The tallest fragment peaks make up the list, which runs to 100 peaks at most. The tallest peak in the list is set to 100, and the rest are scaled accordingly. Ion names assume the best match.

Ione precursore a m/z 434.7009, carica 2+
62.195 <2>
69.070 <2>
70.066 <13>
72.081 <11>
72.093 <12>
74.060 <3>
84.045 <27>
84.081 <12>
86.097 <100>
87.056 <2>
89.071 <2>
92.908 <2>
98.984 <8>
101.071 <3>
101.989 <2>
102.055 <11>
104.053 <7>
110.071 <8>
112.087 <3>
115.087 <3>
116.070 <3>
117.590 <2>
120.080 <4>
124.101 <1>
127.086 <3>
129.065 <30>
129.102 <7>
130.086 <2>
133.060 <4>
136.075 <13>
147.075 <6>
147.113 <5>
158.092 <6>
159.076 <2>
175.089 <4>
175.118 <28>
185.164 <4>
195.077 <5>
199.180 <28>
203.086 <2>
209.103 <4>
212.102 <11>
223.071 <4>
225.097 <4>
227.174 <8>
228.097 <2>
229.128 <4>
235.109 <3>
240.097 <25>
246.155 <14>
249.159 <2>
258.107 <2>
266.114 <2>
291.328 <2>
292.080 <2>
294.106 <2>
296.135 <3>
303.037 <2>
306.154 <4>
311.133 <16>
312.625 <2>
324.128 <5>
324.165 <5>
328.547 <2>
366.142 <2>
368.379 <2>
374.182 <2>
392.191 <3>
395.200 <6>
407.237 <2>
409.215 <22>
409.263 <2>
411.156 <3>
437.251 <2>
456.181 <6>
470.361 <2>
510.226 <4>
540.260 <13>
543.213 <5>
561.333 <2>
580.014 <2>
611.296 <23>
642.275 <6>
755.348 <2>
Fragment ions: y_1 +R = 175.118 | y_2 +A = 246.155 | y_3 +Y = 409.215 | y_4 +M = 540.260 | y_5 +A = 611.296 | y_5^2+ = 306.154 | b_2 +EQ = 258.107 | y_1-NH3 = 158.092 | y_2-NH3 = 229.128 | y_3-NH3 = 392.191 | b_2-H2O = 240.097 | b_3-H2O = 311.133 | a_1 = 102.055 | imm. E-H2O = 84.045 | imm. Q = 101.071 | imm. M = 104.053 | imm. R-NH3 = 112.087 | imm. Y = 136.075
Sequences that fit:
1) EQAMYAR (prob. 99%)
Formula: C36H57N11O12S; Precursor error: -4.2 ppm; Bond coverage: 5 of 6; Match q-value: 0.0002; Neutral mass: 867.387 Da; Order not shown by the fragments: E1-Q2

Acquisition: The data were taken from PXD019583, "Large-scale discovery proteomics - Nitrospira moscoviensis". The sample was prepared from Nitrospira moscoviensis. Peptides were generated by digestion with trypsin. Spectra were acquired on Q Exactive.